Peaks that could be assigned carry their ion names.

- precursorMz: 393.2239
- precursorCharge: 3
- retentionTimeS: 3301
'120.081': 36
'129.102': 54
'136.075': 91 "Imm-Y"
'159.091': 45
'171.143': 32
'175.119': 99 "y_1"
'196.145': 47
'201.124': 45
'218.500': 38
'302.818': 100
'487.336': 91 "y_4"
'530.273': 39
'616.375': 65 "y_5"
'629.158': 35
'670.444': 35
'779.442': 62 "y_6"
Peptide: LGDIYEALKR (good)
Formula: C53H88N14O16
Theoretical neutral mass: 1176.6503 Da
Precursor mass error: -0.3 ppm
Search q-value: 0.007
From protein: 2-oxoglutarate dehydrogenase E1 component (sucA, B4ESQ9)
Location: 152-161
Observed mass: 1176.650 Da
Order not fixed by the main ion series: L1-I4, A7-K9

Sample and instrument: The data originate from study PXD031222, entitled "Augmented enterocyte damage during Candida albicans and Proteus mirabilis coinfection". The study covers Candida albicans and Proteus mirabilis HI4320. Sample conditions: strain: HI4320; medium: KBM cell culture medium; treatment: none (unconditioned medium); time: 5 h. Proteolysis was carried out with trypsin. Spectrometer: Q Exactive HF.